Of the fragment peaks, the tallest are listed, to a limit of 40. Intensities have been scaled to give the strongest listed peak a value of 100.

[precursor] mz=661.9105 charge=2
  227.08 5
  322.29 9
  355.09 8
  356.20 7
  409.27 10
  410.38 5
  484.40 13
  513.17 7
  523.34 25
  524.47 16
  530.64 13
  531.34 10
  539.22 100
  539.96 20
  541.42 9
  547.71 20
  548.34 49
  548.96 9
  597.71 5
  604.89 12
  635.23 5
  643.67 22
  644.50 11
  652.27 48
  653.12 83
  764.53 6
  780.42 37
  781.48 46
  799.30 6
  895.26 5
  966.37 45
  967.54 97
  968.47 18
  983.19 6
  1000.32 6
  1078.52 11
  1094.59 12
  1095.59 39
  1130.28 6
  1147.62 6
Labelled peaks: 484.40 [y4]; 548.96 [y10++]; 227.08 [b2 +LL]; 355.09 [b3 +Q]; 1078.52 [y10-H2O]; 539.96 [y10-H2O++]; 409.27 [b4-NH3]; 653.12 [prec-H2O++]
Sequence: LLQAQTALPVIR [more likely than not]; alternatively ILAGTKRNLAHK as its M+1 isotope [less likely]
Precursor neutral mass: 1321.806 Da

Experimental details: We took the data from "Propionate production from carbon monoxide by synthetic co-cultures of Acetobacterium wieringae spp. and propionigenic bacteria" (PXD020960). The study's record names Acetobacterium wieringae and Anaerotignum neopropionicum DSM 3847. Sample details: strain: Acetobacterium wieringae strain JM + Anaerotignum neopropionicum DSM 3847; material: cell pellet; treatment: carbon monoxide with 20 mM acetate; medium: basal medium with 1 mM formate, 0.1 g/L yeast extract, 20 mM acetate, CO/N2/CO2 (50:30:20) headspace; time: day 15; extract: SDS lysate, in-gel trypsin digest; fraction: gel slice 2. Enzyme: trypsin. Fragmentation was carried out by CID, with LTQ Orbitrap as the instrument. The fragment scans are low resolution (about ±0.5 m/z).